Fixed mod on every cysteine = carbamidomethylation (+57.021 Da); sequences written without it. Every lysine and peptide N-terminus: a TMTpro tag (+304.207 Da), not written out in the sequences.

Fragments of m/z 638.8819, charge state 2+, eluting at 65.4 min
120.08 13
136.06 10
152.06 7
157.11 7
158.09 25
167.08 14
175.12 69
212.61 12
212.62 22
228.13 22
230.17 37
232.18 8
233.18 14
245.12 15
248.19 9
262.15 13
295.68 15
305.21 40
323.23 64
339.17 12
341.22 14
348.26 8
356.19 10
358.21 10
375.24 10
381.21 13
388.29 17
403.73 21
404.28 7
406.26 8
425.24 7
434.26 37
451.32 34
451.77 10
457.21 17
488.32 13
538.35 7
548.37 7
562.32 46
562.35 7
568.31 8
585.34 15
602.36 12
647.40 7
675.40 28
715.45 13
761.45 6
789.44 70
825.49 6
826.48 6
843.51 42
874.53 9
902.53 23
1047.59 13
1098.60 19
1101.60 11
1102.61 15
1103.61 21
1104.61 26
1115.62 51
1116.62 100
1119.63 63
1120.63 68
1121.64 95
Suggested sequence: EQLNLLSR (prob. 0.99)
Elemental formula: C49[13C]7H98N14[15N]2O17
Monoisotopic mass: 1275.7471 Da
Matched intensity: 38%
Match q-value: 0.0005
Protein: Golgb1 protein (Golgb1, B2RWW2)
Protein's organism: Mus musculus
Matched peaks: 175.12 y(1); 262.15 y(2); 375.24 y(3); 488.32 y(4); 602.36 y(5); 715.45 y(6); 843.51 y(7); 434.26 b(1); 562.32 b(2); 675.40 b(3); 789.44 b(4); 902.53 b(5); 157.11 y(1)-18; 158.09 y(1)-17; 245.12 y(2)-17; 358.21 y(3)-17; 585.34 y(5)-17; 825.49 y(7)-18; 826.48 y(7)-17; 406.26 a(1); 647.40 a(3); 761.45 a(4); 874.53 a(5); 341.22 int LNL; 356.19 int QLN; 305.21 cleaved tag

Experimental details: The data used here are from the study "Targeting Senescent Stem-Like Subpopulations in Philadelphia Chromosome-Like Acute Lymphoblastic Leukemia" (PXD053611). The sample analysed here came from Mus musculus. The sample: run type: fraction series; material: leukemia cells from xenograft; health: CRLF2-rearranged Ph-like B-cell acute lymphoblastic leukemia; treatment: ruxolitinib in vivo; extract: TiO2 phosphopeptide enrichment; mixed channels: ruxolitinib 0, 3, 7, 28, 56 days in two xenograft models; fraction: 18. The protease here was trypsin. Instrument = Q Exactive HF; fragmentation = HCD.